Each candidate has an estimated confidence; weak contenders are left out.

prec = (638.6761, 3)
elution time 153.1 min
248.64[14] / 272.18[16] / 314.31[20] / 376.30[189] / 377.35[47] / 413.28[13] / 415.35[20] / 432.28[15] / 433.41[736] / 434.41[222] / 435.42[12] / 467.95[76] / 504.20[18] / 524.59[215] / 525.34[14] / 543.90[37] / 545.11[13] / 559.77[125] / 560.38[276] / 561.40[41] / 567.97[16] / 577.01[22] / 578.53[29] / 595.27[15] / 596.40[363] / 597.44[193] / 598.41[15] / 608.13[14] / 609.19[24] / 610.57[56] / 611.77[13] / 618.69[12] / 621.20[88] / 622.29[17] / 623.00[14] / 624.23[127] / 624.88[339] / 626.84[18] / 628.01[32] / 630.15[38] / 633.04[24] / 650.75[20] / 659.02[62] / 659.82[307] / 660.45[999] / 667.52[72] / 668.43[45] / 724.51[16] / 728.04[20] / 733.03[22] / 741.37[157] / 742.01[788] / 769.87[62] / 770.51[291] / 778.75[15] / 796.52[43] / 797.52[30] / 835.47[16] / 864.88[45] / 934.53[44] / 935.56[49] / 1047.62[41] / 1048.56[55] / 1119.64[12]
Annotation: y1 (376.30) | y1 iso1 (377.35) | y2-18 (415.35) | y2 (433.41) | b6^2 (467.95) | b7^2 (524.59) | b8^2 (559.77) | y3 (596.40) | b3 (609.19) | b9^2 (624.23) | b10^2 (659.82) | y4 (667.52) | b11^2 (741.37) | b12^2 (769.87) | y5 (796.52) | b6 (934.53) | b7 (1047.62)
Best hit: [TMT6plex]-MM[Oxidation]TPEVLAEAYGK[TMT6plex] [0.55]; or [TMT6plex]-M[Oxidation]MTPEVLAEAYGK[TMT6plex] [0.45]

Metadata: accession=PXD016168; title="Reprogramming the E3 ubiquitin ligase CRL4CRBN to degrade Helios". Taxon: Homo sapiens. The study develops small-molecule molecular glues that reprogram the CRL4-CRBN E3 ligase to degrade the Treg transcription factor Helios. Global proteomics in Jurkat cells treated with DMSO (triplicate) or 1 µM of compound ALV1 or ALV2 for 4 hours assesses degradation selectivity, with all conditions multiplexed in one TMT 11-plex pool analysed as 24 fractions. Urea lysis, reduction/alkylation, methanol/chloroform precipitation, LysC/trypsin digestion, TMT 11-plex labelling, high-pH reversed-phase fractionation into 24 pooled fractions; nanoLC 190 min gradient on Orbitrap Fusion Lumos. Sample details: run type: fraction series; strain: Jurkat; material: cells; health: T-cell acute lymphoblastic leukemia cell line; time: 4 hours; tmt channels: vehicle (DMSO) x3, ALV1 1 µM, ALV2 1 µM; fraction: 19. The sample was digested using trypsin. Spectra were acquired by CID fragmentation; the instrument was Orbitrap Fusion Lumos. Expect fragment mass errors of up to 0.5 m/z.